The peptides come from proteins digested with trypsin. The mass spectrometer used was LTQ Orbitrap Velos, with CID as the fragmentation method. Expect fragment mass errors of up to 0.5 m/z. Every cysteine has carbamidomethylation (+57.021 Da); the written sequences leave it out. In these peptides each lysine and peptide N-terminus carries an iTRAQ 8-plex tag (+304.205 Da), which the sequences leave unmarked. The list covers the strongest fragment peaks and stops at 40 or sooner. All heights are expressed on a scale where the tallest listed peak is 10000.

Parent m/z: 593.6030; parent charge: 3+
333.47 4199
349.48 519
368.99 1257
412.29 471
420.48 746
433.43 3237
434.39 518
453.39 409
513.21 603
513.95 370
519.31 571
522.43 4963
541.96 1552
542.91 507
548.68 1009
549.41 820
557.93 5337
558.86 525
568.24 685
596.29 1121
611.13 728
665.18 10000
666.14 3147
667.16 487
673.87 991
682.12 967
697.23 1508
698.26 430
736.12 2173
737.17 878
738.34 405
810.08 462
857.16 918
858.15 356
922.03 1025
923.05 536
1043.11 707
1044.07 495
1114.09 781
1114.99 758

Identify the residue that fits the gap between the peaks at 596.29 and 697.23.
The gap equals 100.94 and corresponds to threonine (T), which has a residue mass of 101.05.

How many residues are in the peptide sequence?
Peptide length = 12 residues.

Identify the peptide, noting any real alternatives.
QYTCGEAPDYDR
Assignment confidence: very high, 99%

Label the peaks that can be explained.
y5(2+) 333.47
y6(2+) 368.99
y7(2+) 433.43
b6-H2O(2+) 513.21
b6(2+) 522.43
y9(2+) 541.96
b7-H2O(2+) 548.68
b7(2+) 557.93
b2 596.29
y5 665.18
y5 isotope 666.14
y11(2+) 673.87
b3 697.23
b3 isotope 698.26
y6 736.12
y6 isotope 737.17
b4 857.16
b4 isotope 858.15
y8 922.03
y8 isotope 923.05